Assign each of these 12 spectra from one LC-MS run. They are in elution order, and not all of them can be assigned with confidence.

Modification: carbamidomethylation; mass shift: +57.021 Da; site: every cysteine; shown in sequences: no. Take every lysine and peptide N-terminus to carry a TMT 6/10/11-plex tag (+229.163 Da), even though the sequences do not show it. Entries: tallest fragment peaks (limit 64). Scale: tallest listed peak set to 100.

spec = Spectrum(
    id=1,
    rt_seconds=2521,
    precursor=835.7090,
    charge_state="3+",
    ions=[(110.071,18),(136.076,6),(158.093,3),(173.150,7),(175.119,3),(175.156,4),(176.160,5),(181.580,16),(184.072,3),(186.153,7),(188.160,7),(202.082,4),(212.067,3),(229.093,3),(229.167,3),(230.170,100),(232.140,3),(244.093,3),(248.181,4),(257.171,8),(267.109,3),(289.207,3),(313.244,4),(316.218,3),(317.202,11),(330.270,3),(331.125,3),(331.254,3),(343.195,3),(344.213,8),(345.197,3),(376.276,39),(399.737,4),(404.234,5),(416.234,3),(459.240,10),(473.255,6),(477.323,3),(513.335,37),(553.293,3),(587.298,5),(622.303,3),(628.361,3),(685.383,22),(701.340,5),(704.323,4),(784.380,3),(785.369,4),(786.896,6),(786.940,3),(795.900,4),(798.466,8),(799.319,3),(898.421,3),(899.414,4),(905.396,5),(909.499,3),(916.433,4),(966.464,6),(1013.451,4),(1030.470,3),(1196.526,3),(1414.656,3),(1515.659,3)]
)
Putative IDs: {"SSS[+79.9663]NNTNNM[+15.9949]TSNEIGDHK isolated at M+1": "95%"}
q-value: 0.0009
From protein: Nucleoside transporter 2 (PF3D7_0824400, Q8IB78)
Residues: 331-348
Neutral mass: 2504.105 Da (M+1 peak)
Order not shown by the fragments: S3-N5, T6-E13
Assignments: 376.28 is y1, 513.34 is y2, 257.17 is y2++, 628.36 is y3, 685.38 is y4, 343.20 is y4++, 798.47 is y5, 399.74 is y5++, 317.20 is b1, 404.23 is b2, 799.32 is b5, 909.50 is y6-H2O, 473.26 is b3-H3PO4, 587.30 is b4-H3PO4, 701.34 is b5-H3PO4, 916.43 is b7-H3PO4, 1030.47 is b8-H3PO4, 289.21 is a1, 331.13 is SNE internal, 110.07 is imm H, 230.17 is whole tag

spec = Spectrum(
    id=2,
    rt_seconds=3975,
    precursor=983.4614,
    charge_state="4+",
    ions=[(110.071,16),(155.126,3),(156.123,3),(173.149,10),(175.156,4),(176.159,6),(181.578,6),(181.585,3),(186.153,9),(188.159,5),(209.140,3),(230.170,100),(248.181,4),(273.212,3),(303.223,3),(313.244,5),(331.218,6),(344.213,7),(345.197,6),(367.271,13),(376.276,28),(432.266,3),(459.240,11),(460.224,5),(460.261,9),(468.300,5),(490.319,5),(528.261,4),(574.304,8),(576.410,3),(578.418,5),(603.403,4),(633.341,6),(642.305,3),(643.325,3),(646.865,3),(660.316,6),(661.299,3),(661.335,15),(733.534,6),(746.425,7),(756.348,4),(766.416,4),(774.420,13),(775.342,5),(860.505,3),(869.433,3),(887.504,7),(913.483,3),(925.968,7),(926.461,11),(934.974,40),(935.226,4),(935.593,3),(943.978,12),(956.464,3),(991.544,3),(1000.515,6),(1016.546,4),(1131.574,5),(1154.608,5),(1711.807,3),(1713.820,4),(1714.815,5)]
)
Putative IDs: {"TENSLLEN[+0.9840]NSNENKS[+79.9663]ET[+79.9663]DNENSDKK": "75%", "something unlisted": "25%"}
Neutral mass: 3929.816 Da
Assignments: 376.28 is y1, 733.53 is y2, 367.27 is y2++, 935.59 is y4, 468.30 is y4++, 646.87 is y7++, 331.22 is b1, 460.26 is b2, 574.30 is b3, 661.34 is b4, 774.42 is b5, 887.50 is b6, 1016.55 is b7, 1131.57 is b8, 643.33 is b4-H2O, 303.22 is a1, 432.27 is a2, 633.34 is a4, 746.43 is a5, 230.17 is whole tag

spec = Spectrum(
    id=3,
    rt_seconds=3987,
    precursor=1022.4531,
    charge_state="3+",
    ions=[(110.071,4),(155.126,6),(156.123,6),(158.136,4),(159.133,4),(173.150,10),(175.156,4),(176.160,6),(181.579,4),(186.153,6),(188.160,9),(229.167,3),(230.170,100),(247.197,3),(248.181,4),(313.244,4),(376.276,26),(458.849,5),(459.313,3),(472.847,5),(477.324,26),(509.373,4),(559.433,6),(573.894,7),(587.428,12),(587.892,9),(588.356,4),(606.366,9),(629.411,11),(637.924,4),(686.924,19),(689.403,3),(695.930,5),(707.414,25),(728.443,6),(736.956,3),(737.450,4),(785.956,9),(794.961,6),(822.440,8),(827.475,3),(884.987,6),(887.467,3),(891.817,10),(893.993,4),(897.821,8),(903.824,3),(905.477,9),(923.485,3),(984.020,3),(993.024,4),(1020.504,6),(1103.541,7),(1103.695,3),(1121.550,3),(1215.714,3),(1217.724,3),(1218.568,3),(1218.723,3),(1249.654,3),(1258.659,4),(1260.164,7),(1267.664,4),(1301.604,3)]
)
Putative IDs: {"KKTET[+79.9663]DT[+79.9663]DT[+79.9663]DT[+79.9663]DTETK": "90%"}
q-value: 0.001
From protein: Uncharacterized protein (PF3D7_1419400, Q8ILQ6)
Residues: 1756-1771
Neutral mass: 3064.337 Da
Order not shown by the fragments: T3-E4, T5-T11
Assignments: 376.28 is y1, 477.32 is y2, 606.37 is y3, 707.41 is y4, 822.44 is y5, 587.43 is b1, 472.85 is b2++, 587.89 is b4++, 459.31 is y2-H2O, 588.36 is y3-H2O, 689.40 is y4-H2O, 905.48 is y6-H3PO4, 1020.50 is y7-H3PO4, 629.41 is b5-H3PO4++, 686.92 is b6-H3PO4++, 559.43 is a1, 230.17 is whole tag

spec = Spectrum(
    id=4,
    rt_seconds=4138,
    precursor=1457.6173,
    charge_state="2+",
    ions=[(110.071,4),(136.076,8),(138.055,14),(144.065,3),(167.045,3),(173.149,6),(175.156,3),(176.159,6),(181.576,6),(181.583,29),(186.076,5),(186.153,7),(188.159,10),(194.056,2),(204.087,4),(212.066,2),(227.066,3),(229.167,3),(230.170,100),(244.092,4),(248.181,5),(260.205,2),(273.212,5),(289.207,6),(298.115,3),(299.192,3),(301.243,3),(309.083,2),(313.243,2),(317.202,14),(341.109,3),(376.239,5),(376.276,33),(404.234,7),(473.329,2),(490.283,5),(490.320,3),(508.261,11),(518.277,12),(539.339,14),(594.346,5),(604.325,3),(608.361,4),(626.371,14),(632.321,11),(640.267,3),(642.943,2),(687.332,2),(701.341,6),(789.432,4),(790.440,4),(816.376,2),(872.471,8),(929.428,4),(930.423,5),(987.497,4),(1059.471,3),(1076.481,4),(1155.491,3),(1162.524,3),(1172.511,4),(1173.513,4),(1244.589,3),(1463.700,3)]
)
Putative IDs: {"SSNNSNNENVYS[+79.9663]NEDM[+15.9949]YSYK isolated at M+1": "55%", "SSNNSNNENVY[+79.9663]SNEDM[+15.9949]YSYK isolated at M+1": "20%", "SSNNS[+79.9663]NNENVYSNEDM[+15.9949]YSYK isolated at M+1": "10%"}
The fragments leave the site open.
From protein: Polyadenylate-binding protein-interacting protein 1, putative (PF3D7_1107300, Q8IIS9)
Residues: 171-190
Neutral mass: 2913.220 Da (M+1 peak)
Assignments under the best match: 376.28 is y1, 539.34 is y2, 626.37 is y3, 789.43 is y4, 317.20 is b1, 404.23 is b2, 518.28 is b3, 632.32 is b4, 1076.48 is b8, 608.36 is y3-H2O, 872.47 is y5-CH4SO, 987.50 is y6-CH4SO, 1162.52 is y7-H2O, 701.34 is b5-H2O, 816.38 is b6-NH3, 929.43 is b7-H2O, 1172.51 is b9-H2O, 289.21 is a1, 376.24 is a2, 490.28 is a3, 604.33 is a4, 136.08 is imm Y, 230.17 is whole tag, 790.44 is y4 isotope, 930.42 is b7-H2O isotope, 1173.51 is b9-H2O isotope

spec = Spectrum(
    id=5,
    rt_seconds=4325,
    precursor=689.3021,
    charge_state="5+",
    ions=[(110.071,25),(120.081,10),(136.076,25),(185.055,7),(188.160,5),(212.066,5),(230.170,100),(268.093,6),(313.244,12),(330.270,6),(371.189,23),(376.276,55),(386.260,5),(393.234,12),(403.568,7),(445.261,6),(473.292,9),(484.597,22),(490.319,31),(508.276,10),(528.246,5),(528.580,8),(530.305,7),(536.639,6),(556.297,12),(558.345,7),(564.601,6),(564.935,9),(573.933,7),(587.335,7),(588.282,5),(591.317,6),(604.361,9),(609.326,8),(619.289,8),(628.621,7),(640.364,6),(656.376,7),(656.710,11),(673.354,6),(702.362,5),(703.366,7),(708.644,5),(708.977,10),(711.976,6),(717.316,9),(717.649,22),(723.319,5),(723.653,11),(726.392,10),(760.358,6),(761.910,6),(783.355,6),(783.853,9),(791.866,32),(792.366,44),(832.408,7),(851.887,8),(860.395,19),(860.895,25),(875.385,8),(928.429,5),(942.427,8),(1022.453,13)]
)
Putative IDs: {"YYFENNHRNDHYT[+79.9663]SDLN[+0.9840]NDDNNK isolated at M+1": "25%", "YYFENNHRNDHYT[+79.9663]SDLNN[+0.9840]DDNNK isolated at M+1": "20%", "YYFEN[+0.9840]NHRNDHYT[+79.9663]SDLNNDDNNK isolated at M+1": "10%", "YYFENN[+0.9840]HRNDHYT[+79.9663]SDLNNDDNNK isolated at M+1": "10%", "something unlisted": "35%"}
Neutral mass: 3441.474 Da (M+1 peak)
Assignments under the best match: 376.28 is y1, 490.32 is y2, 604.36 is y3, 393.23 is b1, 556.30 is b2, 703.37 is b3, 832.41 is b4, 791.87 is b10++, 528.25 is b10+++, 860.40 is b11++, 573.93 is b11+++, 473.29 is y2-NH3, 587.34 is y3-NH3, 702.36 is y4-NH3, 783.36 is b10-NH3++, 851.89 is b11-NH3++, 110.07 is imm H, 120.08 is imm F, 136.08 is imm Y, 230.17 is whole tag, 528.58 is b10+++ isotope, 783.85 is b10-NH3++ isotope, 792.37 is b10++ isotope, 860.90 is b11++ isotope

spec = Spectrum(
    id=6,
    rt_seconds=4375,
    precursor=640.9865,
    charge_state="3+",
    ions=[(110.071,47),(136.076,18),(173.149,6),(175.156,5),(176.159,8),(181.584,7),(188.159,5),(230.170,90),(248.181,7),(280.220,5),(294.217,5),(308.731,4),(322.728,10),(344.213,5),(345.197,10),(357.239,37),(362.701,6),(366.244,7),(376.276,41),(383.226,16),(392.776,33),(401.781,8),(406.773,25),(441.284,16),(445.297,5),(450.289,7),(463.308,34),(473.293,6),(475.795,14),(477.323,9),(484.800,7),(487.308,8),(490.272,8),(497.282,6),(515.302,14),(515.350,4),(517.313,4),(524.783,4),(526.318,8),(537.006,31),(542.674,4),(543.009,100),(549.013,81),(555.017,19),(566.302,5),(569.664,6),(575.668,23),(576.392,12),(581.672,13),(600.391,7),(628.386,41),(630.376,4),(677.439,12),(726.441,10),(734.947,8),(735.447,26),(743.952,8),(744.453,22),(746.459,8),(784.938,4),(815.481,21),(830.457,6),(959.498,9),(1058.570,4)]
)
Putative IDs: {"KGS[+79.9663]VS[+79.9663]S[+79.9663]TISK": "95%"}
From protein: Peroxiredoxin (PF3D7_1027300, Q8IJD0)
Residues: 224-233
Neutral mass: 1919.938 Da
Order not shown by the fragments: S3-S6
Assignments: 376.28 is y1, 463.31 is y2, 576.39 is y3, 677.44 is y4, 294.22 is b1++, 322.73 is b2++, 445.30 is y2-H2O, 746.46 is y5-H3PO4, 357.24 is b3-H3PO4++, 406.77 is b4-H3PO4++, 490.27 is b5-H3PO4++, 230.17 is whole tag

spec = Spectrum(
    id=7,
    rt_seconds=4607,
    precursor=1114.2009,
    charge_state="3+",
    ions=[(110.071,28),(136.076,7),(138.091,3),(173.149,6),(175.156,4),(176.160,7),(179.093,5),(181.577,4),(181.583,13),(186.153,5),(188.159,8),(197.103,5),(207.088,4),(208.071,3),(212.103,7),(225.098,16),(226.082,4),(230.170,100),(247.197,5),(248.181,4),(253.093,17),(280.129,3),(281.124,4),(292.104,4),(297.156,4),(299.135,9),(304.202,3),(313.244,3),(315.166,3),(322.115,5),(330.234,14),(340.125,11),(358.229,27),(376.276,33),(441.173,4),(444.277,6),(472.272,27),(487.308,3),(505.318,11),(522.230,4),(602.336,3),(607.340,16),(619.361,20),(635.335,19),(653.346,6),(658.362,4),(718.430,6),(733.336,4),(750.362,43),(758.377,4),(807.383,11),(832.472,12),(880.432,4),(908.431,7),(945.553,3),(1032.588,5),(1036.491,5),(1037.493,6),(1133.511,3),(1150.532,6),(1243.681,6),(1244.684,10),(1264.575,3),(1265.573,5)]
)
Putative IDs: {"QNYN[+0.9840]GTQNNLS[+79.9663]ISHDTPNSINVNEK": "90%"}
From protein: Uncharacterized protein (PF3D7_0215400, O96233)
Residues: 668-692
Neutral mass: 3339.581 Da
Order not shown by the fragments: L10-T16, P17-N18
Assignments: 376.28 is y1, 505.32 is y2, 619.36 is y3, 718.43 is y4, 832.47 is y5, 945.55 is y6, 1032.59 is y7, 1243.68 is y9, 358.23 is b1, 472.27 is b2, 635.34 is b3, 750.36 is b4, 807.38 is b5, 908.43 is b6, 1036.49 is b7, 1150.53 is b8, 1264.58 is b9, 487.31 is y2-H2O, 602.34 is y3-NH3, 733.34 is b4-NH3, 1133.51 is b8-NH3, 330.23 is a1, 444.28 is a2, 607.34 is a3, 880.43 is a6, 197.10 is SH-CO internal, 207.09 is SH-H2O internal, 212.10 is PN internal, 225.10 is SH internal, 253.09 is HD internal, 281.12 is PNS-H2O internal, 297.16 is NSI-H2O internal, 299.14 is PNS internal, 315.17 is NSI internal, 322.12 is SHD-H2O internal, 340.13 is SHD internal, 441.17 is SHDT internal, 110.07 is imm H, 136.08 is imm Y, 230.17 is whole tag, 1037.49 is b7 isotope, 1244.68 is y9 isotope, 1265.57 is b9 isotope

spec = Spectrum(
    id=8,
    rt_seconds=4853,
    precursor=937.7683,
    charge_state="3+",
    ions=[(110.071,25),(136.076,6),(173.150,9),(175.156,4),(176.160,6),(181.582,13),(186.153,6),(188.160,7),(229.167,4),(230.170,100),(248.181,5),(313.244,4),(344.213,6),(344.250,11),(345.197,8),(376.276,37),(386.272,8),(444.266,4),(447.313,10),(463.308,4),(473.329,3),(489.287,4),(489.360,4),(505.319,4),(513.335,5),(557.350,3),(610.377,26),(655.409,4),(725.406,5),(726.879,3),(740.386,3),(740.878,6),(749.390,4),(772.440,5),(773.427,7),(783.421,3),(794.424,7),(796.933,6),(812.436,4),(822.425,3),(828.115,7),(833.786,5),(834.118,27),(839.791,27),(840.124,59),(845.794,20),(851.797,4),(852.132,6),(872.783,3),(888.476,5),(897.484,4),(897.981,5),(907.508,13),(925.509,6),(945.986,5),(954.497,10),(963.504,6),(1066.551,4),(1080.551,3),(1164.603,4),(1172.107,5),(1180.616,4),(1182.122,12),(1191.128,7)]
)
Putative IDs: {"RT[+79.9663]VSS[+79.9663]NSTRNNSILS[+79.9663]DYAK": "10%", "RTVS[+79.9663]S[+79.9663]NSTRNNSILS[+79.9663]DYAK": "5%", "RTVS[+79.9663]SNS[+79.9663]TRNNSILS[+79.9663]DYAK": "5%", "RT[+79.9663]VSS[+79.9663]NSTRNNS[+79.9663]ILSDYAK": "5%", "something unlisted": "75%"}
The fragments leave the site open.
Neutral mass: 2810.283 Da
Assignments under the best match: 376.28 is y1, 447.31 is y2, 610.38 is y3, 725.41 is y4, 386.27 is b1, 794.42 is y5-H3PO4, 907.51 is y6-H3PO4, 796.93 is y12-H3PO4++, 655.41 is b4-H3PO4, 136.08 is imm Y, 230.17 is whole tag

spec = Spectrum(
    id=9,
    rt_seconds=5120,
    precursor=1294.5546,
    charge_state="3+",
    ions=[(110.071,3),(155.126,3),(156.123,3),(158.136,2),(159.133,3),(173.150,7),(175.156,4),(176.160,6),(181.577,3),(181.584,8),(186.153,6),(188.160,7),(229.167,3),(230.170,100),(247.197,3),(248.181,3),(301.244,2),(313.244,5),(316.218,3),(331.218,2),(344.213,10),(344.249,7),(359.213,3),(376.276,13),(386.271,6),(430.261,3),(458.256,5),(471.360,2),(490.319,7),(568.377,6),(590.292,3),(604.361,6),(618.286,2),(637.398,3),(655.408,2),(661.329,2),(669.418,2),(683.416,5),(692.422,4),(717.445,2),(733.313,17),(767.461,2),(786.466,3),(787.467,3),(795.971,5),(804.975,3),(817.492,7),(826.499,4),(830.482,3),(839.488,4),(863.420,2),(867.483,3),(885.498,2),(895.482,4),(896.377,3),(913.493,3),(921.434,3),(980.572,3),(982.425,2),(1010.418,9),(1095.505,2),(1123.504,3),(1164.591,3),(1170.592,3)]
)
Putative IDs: {"NNCDYNIKEDDES[+79.9663]GS[+79.9663]S[+79.9663]NKS[+79.9663]INNK": "85%", "something unlisted": "15%"}
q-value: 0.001
From protein: HECT-type E3 ubiquitin transferase (PF3D7_0704600, C0H4K6)
Residues: 1518-1540
Neutral mass: 3880.642 Da
Order not shown by the fragments: K8-S19
Assignments: 376.28 is y1, 490.32 is y2, 604.36 is y3, 717.45 is y4, 344.21 is b1, 458.26 is b2, 618.29 is b3, 733.31 is b4, 896.38 is b5, 1010.42 is b6, 1123.50 is b7, 786.47 is y5-H3PO4, 316.22 is a1, 430.26 is a2, 590.29 is a3, 982.43 is a6, 1095.51 is a7, 230.17 is whole tag

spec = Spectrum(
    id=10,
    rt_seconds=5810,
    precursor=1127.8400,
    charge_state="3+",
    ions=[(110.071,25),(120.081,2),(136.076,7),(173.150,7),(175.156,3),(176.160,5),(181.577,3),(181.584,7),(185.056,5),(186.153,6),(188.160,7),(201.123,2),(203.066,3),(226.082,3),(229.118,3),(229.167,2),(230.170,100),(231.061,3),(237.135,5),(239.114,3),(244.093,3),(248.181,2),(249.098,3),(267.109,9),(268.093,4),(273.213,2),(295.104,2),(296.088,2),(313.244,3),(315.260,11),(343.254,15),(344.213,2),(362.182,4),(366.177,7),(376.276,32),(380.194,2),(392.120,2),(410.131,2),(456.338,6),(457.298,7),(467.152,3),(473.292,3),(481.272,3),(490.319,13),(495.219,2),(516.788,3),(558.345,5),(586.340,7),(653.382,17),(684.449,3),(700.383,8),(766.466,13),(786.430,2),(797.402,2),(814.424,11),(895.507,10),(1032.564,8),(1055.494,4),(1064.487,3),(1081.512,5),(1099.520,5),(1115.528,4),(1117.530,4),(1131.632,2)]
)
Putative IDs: {"INENNTS[+79.9663]DIES[+79.9663]DNGEVEVHEIYNK isolated at M+1": "70%", "INENNT[+79.9663]SDIES[+79.9663]DNGEVEVHEIYNK isolated at M+1": "30%"}
The fragments leave the site open.
From protein: Lysine decarboxylase-like protein, putative (PF3D7_0413700, Q8I1V0)
Residues: 4-27
Neutral mass: 3380.498 Da (M+1 peak)
Assignments under the best match: 376.28 is y1, 490.32 is y2, 653.38 is y3, 766.47 is y4, 895.51 is y5, 1032.56 is y6, 516.79 is y6++, 1131.63 is y7, 343.25 is b1, 457.30 is b2, 586.34 is b3, 700.38 is b4, 814.42 is b5, 473.29 is y2-NH3, 797.40 is b5-NH3, 1099.52 is b8-H3PO4, 315.26 is a1, 558.35 is a3, 786.43 is a5, 201.12 is DI-CO internal, 226.08 is NE-H2O internal, 229.12 is DI internal, 237.14 is VH internal, 239.11 is HE-CO internal, 244.09 is NE internal, 249.10 is HE-H2O internal, 267.11 is HE internal, 362.18 is HEI-H2O internal, 366.18 is EVH internal, 380.19 is HEI internal, 392.12 is IES[+79.9663]-H2O internal, 410.13 is IES[+79.9663] internal, 495.22 is EVHE internal, 110.07 is imm H, 136.08 is imm Y, 230.17 is whole tag

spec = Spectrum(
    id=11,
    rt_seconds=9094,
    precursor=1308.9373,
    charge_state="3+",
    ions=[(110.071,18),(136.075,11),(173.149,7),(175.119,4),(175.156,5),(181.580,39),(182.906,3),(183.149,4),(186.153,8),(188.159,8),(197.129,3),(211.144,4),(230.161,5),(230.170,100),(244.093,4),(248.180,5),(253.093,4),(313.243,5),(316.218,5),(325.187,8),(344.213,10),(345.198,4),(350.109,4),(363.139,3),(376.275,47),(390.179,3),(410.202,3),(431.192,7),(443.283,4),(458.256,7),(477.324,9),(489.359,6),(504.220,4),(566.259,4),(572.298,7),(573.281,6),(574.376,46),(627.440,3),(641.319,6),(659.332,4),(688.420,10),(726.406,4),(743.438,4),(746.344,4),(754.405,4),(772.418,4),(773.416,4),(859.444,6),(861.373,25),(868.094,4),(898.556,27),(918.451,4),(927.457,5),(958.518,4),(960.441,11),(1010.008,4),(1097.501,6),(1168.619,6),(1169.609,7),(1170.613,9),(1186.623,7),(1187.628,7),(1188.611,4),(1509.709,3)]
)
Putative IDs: {"NNNSISVLDYT[+79.9663]VS[+79.9663]HDVT[+79.9663]LDENNIPLNPTK": "30%", "NNNSISVLDY[+79.9663]T[+79.9663]VSHDVT[+79.9663]LDENNIPLNPTK": "20%", "NNNSISVLDY[+79.9663]T[+79.9663]VS[+79.9663]HDVTLDENNIPLNPTK": "15%", "NNNSISVLDY[+79.9663]TVS[+79.9663]HDVT[+79.9663]LDENNIPLNPTK": "15%", "something unlisted": "20%"}
The fragments leave the site open.
From protein: RNA-binding protein, putative (PF3D7_0927600, Q8I2N3)
Residues: 379-407
Neutral mass: 3923.790 Da
Assignments under the best match: 376.28 is y1, 477.32 is y2, 574.38 is y3, 688.42 is y4, 898.56 is y6, 344.21 is b1, 458.26 is b2, 572.30 is b3, 659.33 is b4, 772.42 is b5, 859.44 is b6, 958.52 is b7, 1186.62 is b9, 230.16 is y2-H2O++, 641.32 is b4-H2O, 754.41 is b5-H2O, 1168.62 is b9-H2O, 1169.61 is b9-NH3, 316.22 is a1, 183.15 is IP-CO internal, 211.14 is IP internal, 244.09 is EN internal, 253.09 is HD internal, 325.19 is NIP internal, 110.07 is imm H, 136.08 is imm Y, 230.17 is whole tag, 1170.61 is b9-NH3 isotope, 1187.63 is b9 isotope

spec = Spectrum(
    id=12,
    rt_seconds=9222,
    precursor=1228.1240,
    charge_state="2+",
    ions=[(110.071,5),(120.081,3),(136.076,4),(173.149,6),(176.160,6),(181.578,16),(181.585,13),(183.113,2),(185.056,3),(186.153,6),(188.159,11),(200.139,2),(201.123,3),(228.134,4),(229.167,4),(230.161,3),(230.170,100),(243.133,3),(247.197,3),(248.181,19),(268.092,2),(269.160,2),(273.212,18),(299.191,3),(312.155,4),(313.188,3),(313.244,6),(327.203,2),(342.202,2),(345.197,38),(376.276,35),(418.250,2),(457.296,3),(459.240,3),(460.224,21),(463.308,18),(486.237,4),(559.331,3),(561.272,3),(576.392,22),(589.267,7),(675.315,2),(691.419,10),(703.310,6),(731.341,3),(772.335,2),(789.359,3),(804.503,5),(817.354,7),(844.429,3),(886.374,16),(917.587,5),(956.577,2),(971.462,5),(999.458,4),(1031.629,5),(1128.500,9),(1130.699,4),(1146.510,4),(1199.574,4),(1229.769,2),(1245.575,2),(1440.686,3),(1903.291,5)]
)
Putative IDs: {"N[+0.9840]DENNS[+79.9663]IEVVNLLDLSK": "90%"}
From protein: Uncharacterized protein (PF3D7_0918700, Q8I2W6)
Residues: 84-100
Neutral mass: 2454.233 Da
Order not shown by the fragments: S6-E8
Assignments: 376.28 is y1, 463.31 is y2, 576.39 is y3, 691.42 is y4, 804.50 is y5, 917.59 is y6, 1031.63 is y7, 1130.70 is y8, 1229.77 is y9, 345.20 is b1, 460.22 is b2, 589.27 is b3, 703.31 is b4, 817.35 is b5, 886.37 is b6-H3PO4, 999.46 is b7-H3PO4, 1128.50 is b8-H3PO4, 1440.69 is b11-H3PO4, 561.27 is a3, 675.32 is a4, 789.36 is a5, 183.11 is LS-H2O internal, 200.14 is NL-CO internal, 201.12 is LS internal, 228.13 is NL internal, 243.13 is IE internal, 313.19 is VVN internal, 327.20 is VNL internal, 342.20 is IEV internal, 230.17 is whole tag

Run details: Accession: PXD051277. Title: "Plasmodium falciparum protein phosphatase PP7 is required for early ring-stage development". The specimen is from Plasmodium falciparum 3D7. Recorded for this sample: strain: 3D7 DiCre PP7-HA:loxP; material: schizonts (saponin-lysed parasite pellet); medium: RPMI 1640 with Albumax II in human erythrocytes; extract: SMOAC phosphopeptide enrichment, basic reversed-phase fractionation; tmt channels: vehicle (DMSO) vs rapamycin-induced PP7 disruption, 5 each; fraction: fraction 4. The proteins were cleaved with trypsin. Fragmentation was carried out by HCD, with Orbitrap Eclipse as the instrument.